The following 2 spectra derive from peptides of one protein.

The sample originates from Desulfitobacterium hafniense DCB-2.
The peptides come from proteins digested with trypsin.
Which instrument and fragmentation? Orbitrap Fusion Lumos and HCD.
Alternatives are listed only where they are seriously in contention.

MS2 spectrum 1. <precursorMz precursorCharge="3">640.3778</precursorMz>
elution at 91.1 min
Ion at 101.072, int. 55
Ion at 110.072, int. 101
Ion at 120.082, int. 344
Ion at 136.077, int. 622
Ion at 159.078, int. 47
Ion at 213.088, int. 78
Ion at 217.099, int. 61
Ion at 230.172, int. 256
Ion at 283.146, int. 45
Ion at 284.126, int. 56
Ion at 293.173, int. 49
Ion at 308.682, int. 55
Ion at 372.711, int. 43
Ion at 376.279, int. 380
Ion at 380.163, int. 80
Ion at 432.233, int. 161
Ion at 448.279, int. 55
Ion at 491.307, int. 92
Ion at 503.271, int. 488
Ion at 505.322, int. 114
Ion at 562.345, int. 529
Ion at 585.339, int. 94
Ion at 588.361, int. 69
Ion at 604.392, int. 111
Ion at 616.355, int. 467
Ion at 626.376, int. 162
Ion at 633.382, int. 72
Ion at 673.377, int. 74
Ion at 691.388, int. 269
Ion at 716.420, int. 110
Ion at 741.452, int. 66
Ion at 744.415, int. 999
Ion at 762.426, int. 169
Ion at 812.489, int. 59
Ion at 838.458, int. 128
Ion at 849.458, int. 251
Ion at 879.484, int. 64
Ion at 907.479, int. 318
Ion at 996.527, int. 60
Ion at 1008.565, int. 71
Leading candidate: [TMT6plex]-EGPLPDAVVAHLDK[TMT6plex], 99%
Fragment annotation:
immonium H	110.072
intact tag	230.172
y1	376.279
y2	491.307
y3	604.392
b4	626.376
y4	741.452
y5	812.489
b6	838.458
b8	1008.565

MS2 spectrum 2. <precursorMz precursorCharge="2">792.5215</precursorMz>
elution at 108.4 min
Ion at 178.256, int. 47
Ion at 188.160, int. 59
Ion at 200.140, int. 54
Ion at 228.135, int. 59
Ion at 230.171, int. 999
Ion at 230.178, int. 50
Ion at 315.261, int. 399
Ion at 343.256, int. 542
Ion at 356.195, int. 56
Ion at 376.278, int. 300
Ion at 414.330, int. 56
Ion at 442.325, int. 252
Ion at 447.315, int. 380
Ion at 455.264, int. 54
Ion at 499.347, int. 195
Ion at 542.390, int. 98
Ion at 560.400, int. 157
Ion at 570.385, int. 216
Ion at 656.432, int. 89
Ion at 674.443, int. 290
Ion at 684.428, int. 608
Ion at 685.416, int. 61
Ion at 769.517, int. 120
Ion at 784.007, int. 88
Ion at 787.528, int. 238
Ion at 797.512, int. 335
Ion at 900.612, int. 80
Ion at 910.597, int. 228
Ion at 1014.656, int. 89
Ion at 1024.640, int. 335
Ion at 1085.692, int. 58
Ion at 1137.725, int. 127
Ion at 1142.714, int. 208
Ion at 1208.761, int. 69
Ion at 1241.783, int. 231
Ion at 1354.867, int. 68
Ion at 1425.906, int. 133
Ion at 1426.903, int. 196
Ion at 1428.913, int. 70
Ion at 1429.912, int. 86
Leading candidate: [TMT6plex]-IVGANILNIAK[TMT6plex], 99%
Fragment annotation:
internal-NI-CO	200.140
internal-NI	228.135
intact tag	230.171
a1	315.261
b1	343.256
internal-GANI	356.195
y1	376.278
a2	414.330
b2	442.325
y2	447.315
internal-NILN	455.264
b3	499.347
y3-H2O	542.390
y3	560.400
b4	570.385
y4-H2O	656.432
y4	674.443
b5	684.428
a6	769.517
parent-NH3²⁺	784.007
y5	787.528
b6	797.512
y6	900.612
b7	910.597
y7	1014.656
b8	1024.640
y8	1085.692
b9	1137.725
y9	1142.714
b10	1208.761
y10	1241.783

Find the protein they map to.
S-adenosylmethionine decarboxylase proenzyme (speD, B8G177).

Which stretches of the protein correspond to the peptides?
IVGANILNIAK (63-73), EGPLPDAVVAHLDK (110-123).

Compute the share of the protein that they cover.
Covered: 25 of 276 residues = 9%.